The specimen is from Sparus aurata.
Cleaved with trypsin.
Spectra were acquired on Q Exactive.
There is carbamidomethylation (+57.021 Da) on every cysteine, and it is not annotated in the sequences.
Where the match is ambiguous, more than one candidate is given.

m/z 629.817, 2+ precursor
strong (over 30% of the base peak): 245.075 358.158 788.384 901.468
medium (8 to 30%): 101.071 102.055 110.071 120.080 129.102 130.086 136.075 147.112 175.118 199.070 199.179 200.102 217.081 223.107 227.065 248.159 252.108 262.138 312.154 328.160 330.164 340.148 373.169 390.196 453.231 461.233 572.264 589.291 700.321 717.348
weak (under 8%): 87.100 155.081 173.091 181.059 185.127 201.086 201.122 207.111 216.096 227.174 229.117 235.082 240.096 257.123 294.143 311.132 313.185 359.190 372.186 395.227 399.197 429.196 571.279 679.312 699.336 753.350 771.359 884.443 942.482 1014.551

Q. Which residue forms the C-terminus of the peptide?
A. Residue: lysine (K).

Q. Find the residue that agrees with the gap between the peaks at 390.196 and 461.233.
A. The interval measures 71.037 and matches alanine (A), residue mass 71.037.

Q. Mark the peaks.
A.
| m/z | ion |
|---|---|
| 245.075 | b2 |
| 788.384 | y7 |
| 901.468 | y8 |
| 358.158 | b3 |
| 717.348 | y6 |
| 227.065 | b2-H2O |
| 461.233 | y4 |
| 700.321 | y6-NH3 |
| 129.102 | y1-H2O |
| 147.112 | y1 |
| 572.264 | y5-NH3 |
| 589.291 | y5 |
| 101.071 | imm. Q |
| 262.138 | y2 |
| 340.148 | b3-H2O |
| 102.055 | a1 |
| 328.160 | internal AQQ |
| 390.196 | y3 |
| 217.081 | a2 |
| 130.086 | y1-NH3 |
| 200.102 | internal AQ |
| 453.231 | b4-H2O |
| 199.179 | internal IL-CO |
| 330.164 | a3 |
| 373.169 | y3-NH3 |
| 201.122 | internal DI-CO |
| 372.186 | y3-H2O |
| 771.359 | y7-NH3 |
| 1014.551 | y9 |
| 399.197 | internal AQQA |
| 884.443 | y8-NH3 |
| 571.279 | y5-H2O |
| 227.174 | internal IL |
| 229.117 | internal DI |
| 257.123 | internal QQ |
| 185.127 | internal LA |
| 313.185 | internal LAQ |
| 699.336 | y6-H2O |

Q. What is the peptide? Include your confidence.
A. EDILAQQAQDK
Match confidence: high